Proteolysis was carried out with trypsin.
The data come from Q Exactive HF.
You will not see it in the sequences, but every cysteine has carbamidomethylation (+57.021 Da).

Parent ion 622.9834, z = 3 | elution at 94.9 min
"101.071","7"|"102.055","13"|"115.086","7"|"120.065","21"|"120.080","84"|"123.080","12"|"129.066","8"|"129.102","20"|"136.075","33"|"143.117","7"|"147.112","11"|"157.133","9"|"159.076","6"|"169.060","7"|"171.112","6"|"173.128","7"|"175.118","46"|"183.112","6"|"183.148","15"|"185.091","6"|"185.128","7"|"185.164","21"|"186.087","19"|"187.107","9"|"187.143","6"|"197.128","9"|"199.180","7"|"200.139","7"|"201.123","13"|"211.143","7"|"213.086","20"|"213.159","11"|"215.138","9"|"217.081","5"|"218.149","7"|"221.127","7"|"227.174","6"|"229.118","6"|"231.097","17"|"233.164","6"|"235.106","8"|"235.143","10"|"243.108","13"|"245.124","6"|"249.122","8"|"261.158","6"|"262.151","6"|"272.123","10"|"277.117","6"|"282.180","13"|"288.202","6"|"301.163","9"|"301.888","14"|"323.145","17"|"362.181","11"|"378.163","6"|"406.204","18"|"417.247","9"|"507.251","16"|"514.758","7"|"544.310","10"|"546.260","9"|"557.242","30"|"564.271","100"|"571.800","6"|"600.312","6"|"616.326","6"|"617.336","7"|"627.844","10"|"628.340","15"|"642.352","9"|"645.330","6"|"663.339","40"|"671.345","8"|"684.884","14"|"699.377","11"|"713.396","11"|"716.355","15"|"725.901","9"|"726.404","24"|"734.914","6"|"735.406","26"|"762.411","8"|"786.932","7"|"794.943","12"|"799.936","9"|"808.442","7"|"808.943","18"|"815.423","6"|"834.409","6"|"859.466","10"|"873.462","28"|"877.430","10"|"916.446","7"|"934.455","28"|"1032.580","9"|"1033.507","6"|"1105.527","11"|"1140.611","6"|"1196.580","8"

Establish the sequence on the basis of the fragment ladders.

The precursor has m/z 622.9834 and charge 3+, which gives a neutral mass of 1865.928 Da.

Series: y; read from: C-terminus; start: water plus a proton (19.018):
y1 175.118: +156.100 = R
y2 262.151: +87.033 = S
y4 406.204: +144.053 = a gap that fits G + S (order open)
y5 507.251: +101.047 = T
y6 564.271: +57.020 = G
y7 663.339: +99.068 = V
y8 762.411: +99.072 = V
y9 877.430: +115.019 = D
y10 934.455: +57.025 = G
y12 1196.580: +262.125 = a gap that fits V + Y (order open)
The gap from the last y ion to the whole peptide (MH+) is 670.36, which corresponds to a gap, left open

Stepping through the b ions from the N-terminus, beginning from a proton (1.007):
b2 186.087: +185.080 = a gap that fits A + N, or G + Q (order open)
b3 243.108: +57.021 = G
b(n) 600.312: +357.204 = a gap, left open
b(n) 671.345: +71.033 = A
b(n) 834.409: +163.064 = Y
b(n) 1105.527: +271.118 = a gap that fits D + R (order open)

Across the two ladders, b 834.409 to the complement of y 934.455: 99.08 = V

Result: <gap 185.080>G<gap 357.204>AYVGDVVGT<gap 144.053>SR, incomplete where a mass is shown.

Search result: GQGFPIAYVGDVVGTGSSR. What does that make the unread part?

Gap 185.080 -> GQ (185.080)
Gap 357.204 -> FPI (357.205)
Gap 144.053 -> GS (144.053)
Its calculated mass is 1865.927 Da, and the precursor gives 1865.928.

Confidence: very high
Matched peaks:
m/z 175.118: y1
m/z 262.151: y2
m/z 406.204: y4
m/z 507.251: y5
m/z 564.271: y6
m/z 663.339: y7
m/z 762.411: y8
m/z 877.430: y9
m/z 934.455: y10
m/z 1196.580: y12
m/z 186.087: b2
m/z 243.108: b3
m/z 600.312: b6
m/z 671.345: b7
m/z 834.409: b8
m/z 1105.527: b11
m/z 245.124: y2-NH3
m/z 546.260: y6-H2O
m/z 645.330: y7-H2O
m/z 169.060: b2-NH3
m/z 916.446: b9-NH3
m/z 272.123: int(VGD)
m/z 282.180: int(PIA)
m/z 544.310: int(PIAYV)
m/z 101.071: imm(Q)
m/z 120.080: imm(F)
m/z 136.075: imm(Y)